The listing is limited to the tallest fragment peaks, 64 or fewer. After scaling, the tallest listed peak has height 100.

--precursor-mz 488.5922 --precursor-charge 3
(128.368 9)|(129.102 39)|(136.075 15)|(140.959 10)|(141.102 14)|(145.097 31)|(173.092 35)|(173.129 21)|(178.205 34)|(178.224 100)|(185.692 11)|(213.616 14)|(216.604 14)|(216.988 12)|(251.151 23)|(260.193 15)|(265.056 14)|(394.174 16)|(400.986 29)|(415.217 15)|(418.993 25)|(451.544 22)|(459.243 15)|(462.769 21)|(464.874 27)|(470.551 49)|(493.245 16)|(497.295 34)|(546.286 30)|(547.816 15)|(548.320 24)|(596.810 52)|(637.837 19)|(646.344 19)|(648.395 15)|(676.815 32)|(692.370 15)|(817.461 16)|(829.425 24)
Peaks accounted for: y5 (692.370) | y6 +H (829.425) | y6++ (415.217) | y9++ +YSL (596.810) | y10++ +V (646.344) | b2 +TA (173.092) | y10-NH3++ (637.837) | a2 (145.097) | Y immonium (136.075)
Leading candidate: TAVYSLHK(gg)SSTR (fairly confident, 90%)
Chemical formula: C62H102N20O21
Theoretical neutral mass: 1462.7528 Da
Mass error: +1.3 ppm
Bond coverage: 4 of 11
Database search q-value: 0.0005
Protein match: rRNA N(6)-adenosine-methyltransferase METTL5 (METTL5, Q9NRN9)
Organism: Homo sapiens
Precursor neutral mass: 1462.755 Da
Residues the ladder does not order: T1-A2, Y4-L6, K8-R12

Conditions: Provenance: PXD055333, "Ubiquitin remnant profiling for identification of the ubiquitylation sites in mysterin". Sample origin: Homo sapiens. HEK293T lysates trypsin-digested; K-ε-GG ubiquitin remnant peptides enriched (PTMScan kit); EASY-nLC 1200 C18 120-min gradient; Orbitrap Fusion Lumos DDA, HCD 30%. Experimental condition: strain: HEK293T; material: cells; extract: K-ε-GG ubiquitin remnant peptide enrichment. Enzymatic digestion was performed using trypsin. Spectra from Orbitrap Fusion Lumos, fragmentation method HCD.